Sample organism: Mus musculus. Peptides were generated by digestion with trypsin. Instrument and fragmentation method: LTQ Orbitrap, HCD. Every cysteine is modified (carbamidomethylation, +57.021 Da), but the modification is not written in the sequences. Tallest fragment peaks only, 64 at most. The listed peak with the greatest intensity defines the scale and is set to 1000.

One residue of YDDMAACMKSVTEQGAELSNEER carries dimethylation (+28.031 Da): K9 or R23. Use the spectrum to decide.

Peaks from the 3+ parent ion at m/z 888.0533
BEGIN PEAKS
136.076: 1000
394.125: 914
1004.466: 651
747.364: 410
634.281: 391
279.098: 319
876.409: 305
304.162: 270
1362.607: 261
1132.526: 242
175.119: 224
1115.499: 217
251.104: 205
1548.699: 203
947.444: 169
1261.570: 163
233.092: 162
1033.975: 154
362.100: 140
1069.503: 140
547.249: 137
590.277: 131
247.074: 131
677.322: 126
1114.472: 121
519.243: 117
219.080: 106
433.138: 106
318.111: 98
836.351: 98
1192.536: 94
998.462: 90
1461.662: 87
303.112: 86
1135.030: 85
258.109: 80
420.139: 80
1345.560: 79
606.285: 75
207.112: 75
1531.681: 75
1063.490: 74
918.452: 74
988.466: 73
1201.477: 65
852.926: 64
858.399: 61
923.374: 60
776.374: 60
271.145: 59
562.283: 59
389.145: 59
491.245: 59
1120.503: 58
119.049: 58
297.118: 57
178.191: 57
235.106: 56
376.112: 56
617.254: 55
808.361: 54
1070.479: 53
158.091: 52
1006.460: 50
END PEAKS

Supporting ion data: y5 at 634.281, y6 at 747.364 and y9 at 1004.466. Fit: K9, not R23. Answer: K9 (YDDMAACMK[Dimethyl]SVTEQGAELSNEER).

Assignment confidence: 0.90
Peak annotations: 175.12 (y1), 304.16 (y2), 547.25 (y4), 634.28 (y5), 747.36 (y6), 876.41 (y7), 947.44 (y8), 1004.47 (y9), 1132.53 (y10), 1261.57 (y11), 1362.61 (y12), 1548.70 (y14), 852.93 (y15++), 918.45 (y16++), 998.46 (y17++), 1033.98 (y18++), 1069.50 (y19++), 1135.03 (y20++), 1192.54 (y21++), 279.10 (b2), 394.13 (b3), 1201.48 (b10), 158.09 (y1-NH3), 617.25 (y5-NH3), 858.40 (y7-H2O), 1531.68 (y14-NH3), 376.11 (b3-H2O), 251.10 (a2), 219.08 (internal DM-CO), 247.07 (internal DM), 258.11 (internal EQ), 303.11 (internal AAC), 318.11 (internal DMA), 362.10 (internal DDM), 433.14 (internal DDMA), 519.24 (internal ACMK[Dimethyl]), 136.08 (imm Y)